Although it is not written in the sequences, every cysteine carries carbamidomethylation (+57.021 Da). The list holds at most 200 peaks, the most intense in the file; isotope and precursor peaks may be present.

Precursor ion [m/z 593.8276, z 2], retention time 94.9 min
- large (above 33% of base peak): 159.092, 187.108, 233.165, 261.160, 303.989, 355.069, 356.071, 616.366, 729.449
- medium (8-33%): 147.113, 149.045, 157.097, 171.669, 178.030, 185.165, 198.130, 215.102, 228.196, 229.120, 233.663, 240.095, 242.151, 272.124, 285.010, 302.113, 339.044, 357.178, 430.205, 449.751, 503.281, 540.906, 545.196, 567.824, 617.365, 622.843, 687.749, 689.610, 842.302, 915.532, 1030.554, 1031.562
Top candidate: GVDWILNEIK
Probability: 0.99
Other candidates: none
Mods: none; Formula: C55H87N13O16; Calculated mass: 1185.6394 Da; Precursor mass error: +1.1 ppm; Source protein: NADH dehydrogenase [ubiquinone] flavoprotein 1, mitochondrial (ndufv1, Q6AZA2); Protein's organism: Danio rerio; Observed mass: 1185.641 Da; Stretches of unproven order: G1-V2, N7-I9
Fragment matches: 729.449 y6; 616.366 y5; 159.092 imm(W); 1030.554 y8; 915.532 y7; 157.097 b2; 503.281 y4; 1031.562 y8 M+1; 272.124 b3; 617.365 y5 M+1; 357.178 int. LNE; 449.751 y7-NH3^2+; 147.113 y1

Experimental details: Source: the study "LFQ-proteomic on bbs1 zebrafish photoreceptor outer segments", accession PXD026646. The sample comes from Danio rerio. Recorded for this sample: material: photoreceptor outer segments (retina); genotype: wild type sibling; time: adult, 5 months; extract: sucrose gradient enriched outer segments. Peptides were generated by digestion with trypsin. Measured on Q Exactive HF (HCD).